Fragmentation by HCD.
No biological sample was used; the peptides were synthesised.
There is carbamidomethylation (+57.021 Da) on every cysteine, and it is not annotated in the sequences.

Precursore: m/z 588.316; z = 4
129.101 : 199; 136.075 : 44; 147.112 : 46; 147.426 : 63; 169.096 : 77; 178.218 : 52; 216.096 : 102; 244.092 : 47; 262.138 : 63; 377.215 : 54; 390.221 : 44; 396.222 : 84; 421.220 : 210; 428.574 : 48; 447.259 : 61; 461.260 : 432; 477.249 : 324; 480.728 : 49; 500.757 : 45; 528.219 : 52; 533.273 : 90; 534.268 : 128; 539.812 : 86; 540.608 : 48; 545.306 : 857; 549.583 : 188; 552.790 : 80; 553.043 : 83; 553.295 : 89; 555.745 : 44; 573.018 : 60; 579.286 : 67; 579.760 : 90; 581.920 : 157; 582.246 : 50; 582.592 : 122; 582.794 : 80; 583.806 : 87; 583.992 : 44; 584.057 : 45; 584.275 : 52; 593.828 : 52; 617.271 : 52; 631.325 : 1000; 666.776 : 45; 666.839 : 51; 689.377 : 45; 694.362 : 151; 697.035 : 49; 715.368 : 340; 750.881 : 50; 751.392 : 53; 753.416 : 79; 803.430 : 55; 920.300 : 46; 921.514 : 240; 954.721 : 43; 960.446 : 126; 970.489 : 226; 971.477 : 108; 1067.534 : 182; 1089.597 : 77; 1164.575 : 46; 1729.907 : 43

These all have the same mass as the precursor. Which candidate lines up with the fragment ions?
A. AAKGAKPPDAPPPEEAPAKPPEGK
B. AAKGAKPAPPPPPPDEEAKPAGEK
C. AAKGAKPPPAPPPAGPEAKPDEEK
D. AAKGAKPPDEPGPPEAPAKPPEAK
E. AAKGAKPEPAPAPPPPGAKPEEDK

E. Compare the matched b and y ions: 1 for A, 1 for B, 3 for C, 1 for D and 26 for E.

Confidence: 99%
Fragment ions:
ion	m/z
y12++	631.33
b12++	545.31
b10++	461.26
y14++	715.37
y14+++	477.25
b10+	921.51
y9+	970.49
y12+++	421.22
y1-H2O+	129.10
y10+	1067.53
y10++	534.27
y16+++	533.27
y22++++ 2nd isotope	553.30
precursor-H2O++++	583.81
b13+++	396.22
y22++++ isotope	553.04
y11++	582.79
y22++++	552.79
b8+	753.42
b12+	1089.60
internal-PA	169.10
y2+	262.14
b18++	803.43
b8++	377.22
b13++	593.83
y5+	617.27
y13++	666.84
y15++	750.88
b22+++	697.04
b14+++	428.57
y1+	147.11
y11+	1164.58
precursor-NH3++++	584.06